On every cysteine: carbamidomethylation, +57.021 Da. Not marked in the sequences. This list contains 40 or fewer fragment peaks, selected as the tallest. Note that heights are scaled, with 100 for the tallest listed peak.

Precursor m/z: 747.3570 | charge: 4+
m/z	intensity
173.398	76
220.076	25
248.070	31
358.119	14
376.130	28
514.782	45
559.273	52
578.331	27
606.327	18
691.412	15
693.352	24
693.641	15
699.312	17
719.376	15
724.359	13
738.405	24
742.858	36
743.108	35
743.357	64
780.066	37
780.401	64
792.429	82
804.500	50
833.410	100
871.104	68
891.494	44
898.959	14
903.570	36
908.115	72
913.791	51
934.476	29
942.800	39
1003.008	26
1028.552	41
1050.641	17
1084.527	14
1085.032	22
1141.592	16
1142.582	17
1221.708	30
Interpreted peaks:
- a2, 220.076
- b2, 248.070
- b3-H2O, 358.119
- b3, 376.130
- y9++, 514.782
- y5, 606.327
- y6, 693.352
- b17+++, 699.312
- y12++, 719.376
- prec-H2O++++, 742.858
- prec-NH3++++, 743.108
- prec-NH3++++ M+1, 743.357
- y20+++, 780.066
- y20+++ M+1, 780.401
- y7, 792.429
- y21+++, 833.410
- y22+++, 871.104
- y8, 891.494
- y15++, 898.959
- y23+++, 913.791
- y16++, 934.476
- y24+++, 942.800
- y17++, 1003.008
- y9, 1028.552
- y18++, 1084.527
- y18++ M+1, 1085.032
Suggested sequence: CSQLCGLYHADMLFYVHVVSPSQFK
Reliability: 99%
Other possibilities: none found
Modified residues: only the fixed ones | Formula: C135H200N34O37S3 | Monoisotopic mass: 2985.3976 Da | Precursor mass error: +0.4 ppm | Bonds covered: 15 of 24 | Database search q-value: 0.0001 | From protein: Cytochrome c oxidase subunit 2 (ctaC1, A0A0D8FYN9) | Position in protein: 225-249

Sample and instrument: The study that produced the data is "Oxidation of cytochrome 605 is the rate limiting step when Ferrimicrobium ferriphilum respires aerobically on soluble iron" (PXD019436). Sample organism: Ferrimicrobium acidiphilum DSM 19497. Experimental condition: run type: fraction series; strain: DSM 19497; material: cells; fraction: basic reverse phase fraction 05. Protease: trypsin. Instrument: Orbitrap Fusion, HCD.